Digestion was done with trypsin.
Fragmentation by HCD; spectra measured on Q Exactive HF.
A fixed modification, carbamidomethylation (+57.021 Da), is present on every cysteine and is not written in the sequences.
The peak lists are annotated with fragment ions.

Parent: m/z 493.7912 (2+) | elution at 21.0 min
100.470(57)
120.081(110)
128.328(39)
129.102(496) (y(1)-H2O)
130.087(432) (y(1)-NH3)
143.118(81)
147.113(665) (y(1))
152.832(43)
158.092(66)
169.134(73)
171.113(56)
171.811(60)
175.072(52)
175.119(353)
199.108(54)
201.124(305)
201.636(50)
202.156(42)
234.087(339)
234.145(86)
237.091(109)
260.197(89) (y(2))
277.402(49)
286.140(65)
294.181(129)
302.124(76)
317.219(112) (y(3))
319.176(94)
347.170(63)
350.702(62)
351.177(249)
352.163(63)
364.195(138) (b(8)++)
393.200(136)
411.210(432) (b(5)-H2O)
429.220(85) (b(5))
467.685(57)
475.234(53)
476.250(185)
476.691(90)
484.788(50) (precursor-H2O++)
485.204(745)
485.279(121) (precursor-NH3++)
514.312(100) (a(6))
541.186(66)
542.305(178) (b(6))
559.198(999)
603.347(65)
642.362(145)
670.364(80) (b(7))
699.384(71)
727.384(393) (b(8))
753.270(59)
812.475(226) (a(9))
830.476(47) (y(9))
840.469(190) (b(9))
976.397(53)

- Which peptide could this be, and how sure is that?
  - RSGAGIQGLK - confident

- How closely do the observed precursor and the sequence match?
  Since the calculated m/z is 493.7907, the error works out to +1.0 ppm.

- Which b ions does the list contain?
  b5, b6, b7, b8 and b9.

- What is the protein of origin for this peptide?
  Photosynthetic NDH subunit of subcomplex B 2, chloroplastic (PNSB2, Q94AQ8, Arabidopsis thaliana), residues 190 to 199; number of other genes with the same peptide: 2.

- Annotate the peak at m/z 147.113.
  The peak at m/z 147.113 is y(1): the last residue (K), charge 1+.